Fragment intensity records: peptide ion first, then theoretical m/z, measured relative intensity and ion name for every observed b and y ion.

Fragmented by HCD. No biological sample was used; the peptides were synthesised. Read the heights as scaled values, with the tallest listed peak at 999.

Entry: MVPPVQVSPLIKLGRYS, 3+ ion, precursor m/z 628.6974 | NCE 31
[231.116, 187] "b2"; [362.211, 187] "y6++"; [418.753, 62] "y7++"; [482.236, 312] "y4"; [595.320, 562] "y5"; [680.901, 125] "y12++"
[723.415, 312] "y6"; [730.439, 62] "b14++"; [778.962, 312] "y14++"; [827.488, 999] "y15++"; [836.499, 62] "y7"

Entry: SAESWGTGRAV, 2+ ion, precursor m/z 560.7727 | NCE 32
[159.076, 340] "b2"; [189.123, 20] "y2"; [288.119, 140] "b3"; [345.224, 10] "y3"; [373.701, 20] "y7++"; [375.151, 60] "b4"
[402.246, 120] "y4"; [503.294, 130] "y5"; [560.315, 999] "y6"; [746.394, 410] "y7"; [833.426, 490] "y8"; [962.469, 170] "y9"

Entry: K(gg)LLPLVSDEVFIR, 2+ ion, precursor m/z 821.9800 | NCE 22
[175.119, 30] "y1"; [356.229, 180] "b2"; [435.271, 20] "y3"; [469.313, 799] "b3"; [534.340, 20] "y4"; [587.827, 20] "y10++"
[644.369, 100] "y11++"; [663.382, 20] "y5"; [679.450, 40] "b5"; [778.519, 110] "b6"; [865.441, 150] "y7"; [964.510, 60] "y8"
[980.578, 20] "b8"; [1077.594, 20] "y9"; [1109.620, 10] "b9"; [1174.647, 999] "y10"; [1208.688, 20] "b10"; [1287.731, 260] "y11"
[1400.815, 10] "y12"; [1468.841, 20] "b12"

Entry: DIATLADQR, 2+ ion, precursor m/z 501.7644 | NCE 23
[175.119, 20] "y1"; [229.118, 799] "b2"; [300.155, 370] "b3"; [301.666, 40] "y5++"; [303.178, 210] "y2"; [352.190, 40] "y6++"
[387.709, 190] "y7++"; [401.203, 260] "b4"; [418.204, 190] "y3"; [444.251, 10] "y8++"; [489.242, 699] "y4"; [514.287, 60] "b5"
[585.324, 40] "b6"; [602.326, 460] "y5"; [703.373, 579] "y6"; [774.410, 999] "y7"

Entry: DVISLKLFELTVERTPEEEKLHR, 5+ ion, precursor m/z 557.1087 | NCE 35
[156.593, 10] "y2++"; [175.119, 569] "y1"; [213.135, 50] "y3++"; [215.103, 999] "b2"; [228.138, 10] "y5+++"; [277.182, 150] "y4++"
[312.178, 230] "y2"; [328.187, 80] "b3"; [341.703, 260] "y5++"; [406.225, 110] "y6++"; [415.219, 20] "b4"; [425.262, 350] "y3"
[432.234, 30] "y10+++"; [475.248, 30] "y11+++"; [508.271, 110] "y12+++"; [519.272, 70] "y8++"; [541.953, 260] "y13+++"; [553.357, 140] "y4"
[569.796, 20] "y9++"; [579.648, 180] "y14+++"; [622.662, 70] "y15+++"; [647.847, 90] "y10++"; [671.685, 200] "y16+++"; [682.399, 70] "y5"
[709.380, 180] "y17+++"; [712.368, 210] "y11++"; [752.078, 280] "y18+++"; [761.902, 330] "y12++"; [769.482, 20] "b7"; [789.773, 80] "y19+++"
[811.442, 50] "y6"; [812.426, 599] "y13++"; [818.783, 100] "y20+++"; [822.472, 20] "b14++"; [868.968, 280] "y14++"; [933.489, 230] "y15++"
[940.485, 10] "y7"; [1007.024, 210] "y16++"; [1037.537, 20] "y8"; [1063.566, 130] "y17++"; [1127.613, 20] "y18++"

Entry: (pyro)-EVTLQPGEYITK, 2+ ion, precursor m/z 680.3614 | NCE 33
[147.113, 40] "y1"; [211.108, 20] "b2"; [248.160, 80] "y2"; [312.155, 280] "b3"; [361.245, 60] "y3"; [404.216, 30] "y7++"
[425.239, 120] "b4"; [524.308, 90] "y4"; [553.298, 10] "b5"; [653.350, 20] "y5"; [710.372, 70] "y6"; [807.425, 999] "y7"
[935.483, 50] "y8"